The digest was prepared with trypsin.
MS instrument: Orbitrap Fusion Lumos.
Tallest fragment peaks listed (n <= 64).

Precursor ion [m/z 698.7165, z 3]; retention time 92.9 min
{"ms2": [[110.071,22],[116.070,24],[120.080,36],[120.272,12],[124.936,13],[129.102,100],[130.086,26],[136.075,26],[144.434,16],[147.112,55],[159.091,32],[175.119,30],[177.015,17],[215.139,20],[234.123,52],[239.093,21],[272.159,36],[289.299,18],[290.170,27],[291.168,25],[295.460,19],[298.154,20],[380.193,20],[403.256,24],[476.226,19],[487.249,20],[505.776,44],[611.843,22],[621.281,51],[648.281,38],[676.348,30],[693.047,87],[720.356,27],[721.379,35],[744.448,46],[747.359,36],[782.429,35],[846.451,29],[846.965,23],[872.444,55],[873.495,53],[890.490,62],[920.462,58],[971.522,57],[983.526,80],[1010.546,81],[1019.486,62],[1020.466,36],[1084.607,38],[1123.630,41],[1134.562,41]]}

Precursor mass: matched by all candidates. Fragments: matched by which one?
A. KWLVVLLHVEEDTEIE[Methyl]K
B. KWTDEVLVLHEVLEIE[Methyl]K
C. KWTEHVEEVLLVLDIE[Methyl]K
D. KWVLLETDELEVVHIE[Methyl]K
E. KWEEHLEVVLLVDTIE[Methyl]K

It is B, KWTDEVLVLHEVLEIE[Methyl]K.

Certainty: 90%
Fragment assignments: 147.112 [y1 +K] | 290.170 [y2 +E[Methyl]] | 403.256 [y3 +I] | 744.448 [y6 +VLE] | 873.495 [y7 +E] | 1010.546 [y8 +H] | 505.776 [y8++] | 1123.630 [y9 +L] | 890.490 [y15++] | 983.526 [y16++ +W] | 380.193 [b6++] | 872.444 [b7 +L] | 971.522 [b8 +V] | 1084.607 [b9 +L] | 846.451 [b14++] | 129.102 [y1-H2O] | 130.086 [y1-NH3] | 272.159 [y2-H2O] | 298.154 [b2-NH3] | 693.047 [prec-NH3+++] | 110.071 [imm H] | 159.091 [imm W]